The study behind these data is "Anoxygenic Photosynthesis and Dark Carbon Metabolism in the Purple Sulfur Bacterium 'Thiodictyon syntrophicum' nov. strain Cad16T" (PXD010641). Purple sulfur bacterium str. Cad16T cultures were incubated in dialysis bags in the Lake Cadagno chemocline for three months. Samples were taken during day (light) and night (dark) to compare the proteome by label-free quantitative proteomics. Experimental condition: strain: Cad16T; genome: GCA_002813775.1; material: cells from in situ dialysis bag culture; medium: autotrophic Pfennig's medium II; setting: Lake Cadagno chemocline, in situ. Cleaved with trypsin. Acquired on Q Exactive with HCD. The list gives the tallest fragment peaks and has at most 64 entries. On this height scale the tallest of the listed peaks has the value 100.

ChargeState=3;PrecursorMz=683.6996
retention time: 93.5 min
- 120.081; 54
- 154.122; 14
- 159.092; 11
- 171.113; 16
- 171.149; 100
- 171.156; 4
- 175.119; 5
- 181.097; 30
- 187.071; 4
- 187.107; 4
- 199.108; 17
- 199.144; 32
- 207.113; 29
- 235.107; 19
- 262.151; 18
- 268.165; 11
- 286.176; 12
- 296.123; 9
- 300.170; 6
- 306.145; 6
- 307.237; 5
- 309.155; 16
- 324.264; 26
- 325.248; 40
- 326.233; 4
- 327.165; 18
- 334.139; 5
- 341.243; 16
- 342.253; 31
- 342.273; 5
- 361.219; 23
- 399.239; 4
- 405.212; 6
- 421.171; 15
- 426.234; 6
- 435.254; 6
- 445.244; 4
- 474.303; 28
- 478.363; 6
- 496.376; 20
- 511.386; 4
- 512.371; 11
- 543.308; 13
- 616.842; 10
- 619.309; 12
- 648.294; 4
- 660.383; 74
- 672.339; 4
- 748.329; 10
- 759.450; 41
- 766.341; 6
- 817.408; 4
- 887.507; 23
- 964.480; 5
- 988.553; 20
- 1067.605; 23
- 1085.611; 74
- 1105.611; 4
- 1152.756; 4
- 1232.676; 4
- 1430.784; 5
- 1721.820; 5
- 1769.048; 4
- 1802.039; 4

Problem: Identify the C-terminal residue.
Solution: Arginine [R].

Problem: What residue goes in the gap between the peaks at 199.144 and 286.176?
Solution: The step is 87.032; serine (S) has residue mass 87.032 and matches it.

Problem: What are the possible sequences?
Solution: VVSFADPTFPTQVWLVSR
Confidence: 99%

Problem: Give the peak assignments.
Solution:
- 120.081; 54 Imm-F
- 154.122; 14 n/a
- 159.092; 11 Imm-W
- 171.113; 16 internal PT-CO
- 171.149; 100 a_2
- 171.156; 4 n/a
- 175.119; 5 y_1
- 181.097; 30 internal PT-H2O
- 187.071; 4 internal AD
- 187.107; 4 internal VS
- 199.108; 17 internal PT
- 199.144; 32 b_2
- 207.113; 29 internal SF-CO
- 235.107; 19 internal SF
- 262.151; 18 y_2
- 268.165; 11 b_3-H2O
- 286.176; 12 b_3
- 296.123; 9 n/a
- 300.170; 6 internal WL
- 306.145; 6 internal SFA
- 307.237; 5 n/a
- 309.155; 16 internal PTQ-H2O
- 324.264; 26 n/a
- 325.248; 40 n/a
- 326.233; 4 n/a
- 327.165; 18 internal PTQ
- 334.139; 5 internal FAD
- 341.243; 16 n/a
- 342.253; 31 n/a
- 342.273; 5 n/a
- 361.219; 23 y_3
- 399.239; 4 internal VWL
- 405.212; 6 internal VSFA
- 421.171; 15 internal SFAD
- 426.234; 6 internal PTQV
- 435.254; 6 y_7-H2O++
- 445.244; 4 n/a
- 474.303; 28 y_4
- 478.363; 6 n/a
- 496.376; 20 n/a
- 511.386; 4 n/a
- 512.371; 11 n/a
- 543.308; 13 y_9++
- 616.842; 10 y_10++
- 619.309; 12 b_6
- 648.294; 4 n/a
- 660.383; 74 y_5
- 672.339; 4 internal PTFPTQ
- 748.329; 10 n/a
- 759.450; 41 y_6
- 766.341; 6 n/a
- 817.408; 4 b_8
- 887.507; 23 y_7
- 964.480; 5 b_9
- 988.553; 20 y_8
- 1067.605; 23 y_9-H2O
- 1085.611; 74 y_9
- 1105.611; 4 n/a
- 1152.756; 4 n/a
- 1232.676; 4 y_10
- 1430.784; 5 y_12
- 1721.820; 5 n/a
- 1769.048; 4 n/a
- 1802.039; 4 n/a

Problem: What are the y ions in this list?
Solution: y1, y2, y3, y4, y5, y6, y7, y8, y9, y10 and y12.